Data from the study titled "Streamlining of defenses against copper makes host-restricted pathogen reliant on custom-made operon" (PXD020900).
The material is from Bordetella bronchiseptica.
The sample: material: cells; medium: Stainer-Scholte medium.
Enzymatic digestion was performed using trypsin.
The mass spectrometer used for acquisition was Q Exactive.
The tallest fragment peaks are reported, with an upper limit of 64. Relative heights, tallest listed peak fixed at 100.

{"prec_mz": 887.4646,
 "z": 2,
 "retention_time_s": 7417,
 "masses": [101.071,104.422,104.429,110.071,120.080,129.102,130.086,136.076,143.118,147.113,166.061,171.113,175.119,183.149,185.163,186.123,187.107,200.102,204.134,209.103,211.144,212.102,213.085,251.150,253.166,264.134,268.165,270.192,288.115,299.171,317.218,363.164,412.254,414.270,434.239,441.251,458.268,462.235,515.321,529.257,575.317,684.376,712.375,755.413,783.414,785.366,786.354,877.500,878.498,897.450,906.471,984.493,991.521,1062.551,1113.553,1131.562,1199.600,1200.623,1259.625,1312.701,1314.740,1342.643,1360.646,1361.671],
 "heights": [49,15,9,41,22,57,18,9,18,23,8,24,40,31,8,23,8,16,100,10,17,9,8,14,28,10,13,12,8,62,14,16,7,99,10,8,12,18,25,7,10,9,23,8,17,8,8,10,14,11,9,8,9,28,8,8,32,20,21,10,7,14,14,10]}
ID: VAQYLHANSFQTPIGK
Confidence in the match: confident
PTMs: none | Formula: C81H124N22O23 | Calculated mass: 1772.9210 Da | Error: -3.6 ppm | Matched intensity: 73% | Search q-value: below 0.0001 | Protein: Leucine-, isoleucine-, valine-, threonine-, and alanine-binding protein (braC, A0ABR4RJI8) | Protein positions: 331-346 | Protein's organism: Bordetella bronchiseptica
Peak labels:
- y1 +K, 147.113
- y2 +G, 204.134
- y3 +I, 317.218
- y4 +P, 414.270
- y5 +T, 515.321
- y9, 991.521
- y10 +A, 1062.551
- y12 +LH, 1312.701
- b2 +VA, 171.113
- b3 +Q, 299.171
- b4 +Y, 462.235
- b5 +L, 575.317
- b6 +H, 712.375
- b7 +A, 783.414
- b8 +N, 897.450
- b9 +S, 984.493
- b10 +F, 1131.562
- b11 +Q, 1259.625
- y1-H2O, 129.102
- y1-NH3, 130.086
- y2-H2O, 186.123
- y2-NH3, 187.107
- b10-H2O, 1113.553
- b12-H2O, 1342.643
- a2, 143.118
- a4, 434.239
- int(PI-CO), 183.149
- int(AQ), 200.102
- int(HA), 209.103
- int(PI), 211.144
- int(LH), 251.150
- int(PIG), 268.165
- int(AQY), 363.164
- imm Q, 101.071
- imm H, 110.071
- imm F, 120.080
- imm Y, 136.076